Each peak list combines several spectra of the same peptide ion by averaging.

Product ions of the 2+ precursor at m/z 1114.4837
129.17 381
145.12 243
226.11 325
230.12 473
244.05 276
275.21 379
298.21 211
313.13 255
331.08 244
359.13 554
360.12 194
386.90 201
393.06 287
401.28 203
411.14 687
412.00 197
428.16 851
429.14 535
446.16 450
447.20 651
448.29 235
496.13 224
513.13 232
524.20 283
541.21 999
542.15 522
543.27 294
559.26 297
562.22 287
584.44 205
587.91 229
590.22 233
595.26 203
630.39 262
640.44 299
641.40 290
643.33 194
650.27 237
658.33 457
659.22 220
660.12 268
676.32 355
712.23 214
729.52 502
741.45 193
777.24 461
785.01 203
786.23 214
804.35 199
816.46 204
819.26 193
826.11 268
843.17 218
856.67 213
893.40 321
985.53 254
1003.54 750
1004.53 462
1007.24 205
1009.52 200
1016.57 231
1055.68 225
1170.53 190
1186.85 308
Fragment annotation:
129.17	y1-H2O
230.12	b2
275.21	y2
331.08	a3
359.13	b3
360.12	b3 M+1
428.16	b4-H2O
446.16	b4
447.20	y4
448.29	y4 M+1
541.21	b5-H2O
559.26	b5
562.22	y5
630.39	a6
658.33	b6
659.22	b6 M+1
676.32	y6
712.23	b7-NH3
729.52	b7
777.24	y7
816.46	b8
843.17	y16-H3PO4 2+
985.53	y9-H2O
1003.54	y9
1004.53	y9 M+1
1170.53	y10
Likeliest peptide: DNESLVASELS[Phospho]PETNDGDKK 0.98
Modified residues: phosphorylation on S11; Molecular formula: C87H143N24O42P

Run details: Sample species: Zea mays. Fragmentation type: HCD. MS2 resolution: low (0.5 m/z tolerance).